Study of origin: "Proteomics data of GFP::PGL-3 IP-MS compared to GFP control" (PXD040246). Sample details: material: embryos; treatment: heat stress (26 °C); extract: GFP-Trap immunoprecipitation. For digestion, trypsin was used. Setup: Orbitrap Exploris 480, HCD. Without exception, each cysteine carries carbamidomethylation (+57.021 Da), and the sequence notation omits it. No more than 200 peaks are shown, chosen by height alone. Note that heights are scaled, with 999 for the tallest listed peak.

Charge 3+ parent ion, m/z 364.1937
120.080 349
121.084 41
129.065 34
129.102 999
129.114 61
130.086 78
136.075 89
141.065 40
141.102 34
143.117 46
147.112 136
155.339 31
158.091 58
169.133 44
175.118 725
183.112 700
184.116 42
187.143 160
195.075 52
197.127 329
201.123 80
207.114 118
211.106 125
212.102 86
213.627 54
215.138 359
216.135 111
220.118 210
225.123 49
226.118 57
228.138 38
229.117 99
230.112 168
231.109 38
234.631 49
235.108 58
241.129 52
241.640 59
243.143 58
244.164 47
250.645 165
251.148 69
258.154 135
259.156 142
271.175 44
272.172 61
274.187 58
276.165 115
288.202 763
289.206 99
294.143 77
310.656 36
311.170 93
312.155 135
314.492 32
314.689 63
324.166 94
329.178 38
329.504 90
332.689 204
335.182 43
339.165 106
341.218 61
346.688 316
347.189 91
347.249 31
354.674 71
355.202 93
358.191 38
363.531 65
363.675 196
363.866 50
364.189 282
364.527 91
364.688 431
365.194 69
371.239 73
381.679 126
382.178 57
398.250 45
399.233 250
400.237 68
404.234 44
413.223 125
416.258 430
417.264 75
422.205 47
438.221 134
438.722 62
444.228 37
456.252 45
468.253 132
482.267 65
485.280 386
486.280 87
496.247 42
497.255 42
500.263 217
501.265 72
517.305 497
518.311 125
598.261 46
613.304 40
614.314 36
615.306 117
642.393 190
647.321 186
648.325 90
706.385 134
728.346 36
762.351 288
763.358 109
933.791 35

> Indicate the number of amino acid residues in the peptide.
Residues: 9.

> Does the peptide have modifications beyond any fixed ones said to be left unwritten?
Negative.

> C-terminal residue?
Arginine, written R.

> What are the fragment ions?
175.118 [y1]; 276.165 [y2]; 413.223 [y3]; 207.114 [y3^2+]; 500.263 [y4]; 647.321 [y5]; 324.166 [y5^2+]; 762.351 [y6]; 381.679 [y6^2+]; 438.221 [y7^2+]; 335.182 [y8^3+]; 216.135 [b2]; 158.091 [y1-17]; 258.154 [y2-18]; 358.191 [p-18^3+]; 364.189 [p^3+]; 120.080 [imm(F)]; 129.114 [imm(R)]; 121.084 [imm(F) iso1]; 364.527 [p^3+ iso1]; 382.178 [y6^2+ iso1]; 438.722 [y7^2+ iso1]; 501.265 [y4 iso1]; 648.325 [y5 iso1]; 763.358 [y6 iso1]

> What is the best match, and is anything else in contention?
SKIDFSHTR
Est. probability: 99%
Alternative assignments: nothing close